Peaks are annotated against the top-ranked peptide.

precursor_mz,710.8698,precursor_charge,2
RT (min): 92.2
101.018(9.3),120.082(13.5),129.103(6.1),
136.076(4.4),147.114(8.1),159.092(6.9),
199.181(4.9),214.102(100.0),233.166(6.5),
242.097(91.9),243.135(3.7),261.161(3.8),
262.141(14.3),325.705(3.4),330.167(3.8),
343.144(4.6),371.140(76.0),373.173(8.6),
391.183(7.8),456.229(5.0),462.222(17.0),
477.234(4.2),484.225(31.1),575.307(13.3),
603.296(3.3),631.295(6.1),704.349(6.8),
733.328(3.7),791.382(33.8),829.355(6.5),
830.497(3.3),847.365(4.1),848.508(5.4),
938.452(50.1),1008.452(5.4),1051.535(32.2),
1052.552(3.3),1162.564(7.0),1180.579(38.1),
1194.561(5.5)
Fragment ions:
* 733.33 = y6
* 1008.45 = y8 +FQ
* 1194.56 = y10 +SV
* 199.18 = a2
* 120.08 = imm. F
* 159.09 = imm. W
Proposed sequence: LLSVFQAWDDAR (35%)

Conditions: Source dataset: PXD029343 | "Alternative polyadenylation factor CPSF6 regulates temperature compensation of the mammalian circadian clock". Sample: Homo sapiens. Recorded for this sample: strain: U-2 OS; material: cells. Proteolytic enzyme: trypsin. The measurements used Q Exactive HF as the mass spectrometer and HCD for fragmentation.